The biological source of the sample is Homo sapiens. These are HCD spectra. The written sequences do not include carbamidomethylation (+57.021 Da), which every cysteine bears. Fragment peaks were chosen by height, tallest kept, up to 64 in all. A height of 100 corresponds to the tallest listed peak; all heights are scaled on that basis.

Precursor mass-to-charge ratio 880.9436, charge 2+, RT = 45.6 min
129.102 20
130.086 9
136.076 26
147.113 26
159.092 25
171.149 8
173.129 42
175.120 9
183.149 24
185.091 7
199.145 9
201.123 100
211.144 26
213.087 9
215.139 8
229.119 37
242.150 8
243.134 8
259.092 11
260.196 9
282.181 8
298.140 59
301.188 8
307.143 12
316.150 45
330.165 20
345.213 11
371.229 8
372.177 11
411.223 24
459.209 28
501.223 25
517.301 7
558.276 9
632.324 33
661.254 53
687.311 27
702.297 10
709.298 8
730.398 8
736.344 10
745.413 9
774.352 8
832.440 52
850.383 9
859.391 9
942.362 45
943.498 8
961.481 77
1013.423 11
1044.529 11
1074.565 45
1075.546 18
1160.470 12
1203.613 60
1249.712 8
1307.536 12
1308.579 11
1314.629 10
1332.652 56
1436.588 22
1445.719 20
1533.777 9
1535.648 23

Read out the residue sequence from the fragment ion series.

Precursor: m/z 880.9436; charge: 2+; neutral mass: 1759.873 Da.

y series | from C-terminus | start H2O + H+ (19.018):
y1 147.113: +128.095 = K
y2 260.196: +113.083 = L/I
y4 517.301: +257.105 = maybe A + W, or E + Q; order not shown
y5 632.324: +115.023 = D
y6 745.413: +113.089 = L/I
y7 832.440: +87.027 = S
y8 961.481: +129.041 = E
y9 1074.565: +113.084 = L/I
y10 1203.613: +129.048 = E
y11 1332.652: +129.039 = E
y12 1445.719: +113.067 = L/I
Mass difference, last y ion to MH+: 315.16 = residues not identified by this step

b series, N-terminal end first, starting from the mass of a proton (1.007):
b2 229.119: +228.112 = maybe D + L/I, or E + V, or M + P; order not shown
b3 316.150: +87.031 = S
b5 558.276: +242.126 = maybe E + L/I, or K + N; order not shown
b6 687.311: +129.035 = E

Reading, N- to C-terminus: [228.112]SLEELESLD[257.105]LK (unresolved stretches are given as masses). L is written for L/I.

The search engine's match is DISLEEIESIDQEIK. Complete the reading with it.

Gap 228.112 -> DI (228.111)
Gap 257.105 -> QE (257.101)
The peptide's calculated mass is 1759.873 Da.

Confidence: secure
Fragment matches:
129.102 y(1)-H2O
130.086 y(1)-NH3
147.113 y(1)
201.123 a(2)
215.139 internal LE-CO
229.119 b(2)
243.134 internal LE
259.092 internal EE
260.196 y(2)
298.140 b(3)-H2O
316.150 b(3)
330.165 internal SLE
371.229 y(3)-H2O
372.177 internal LEE
411.223 b(4)-H2O
459.209 internal SLEE
517.301 y(4)
558.276 b(5)
632.324 y(5)
687.311 b(6)
745.413 y(6)
832.440 y(7)
961.481 y(8)
1074.565 y(9)
1203.613 y(10)
1314.629 y(11)-H2O
1332.652 y(11)
1445.719 y(12)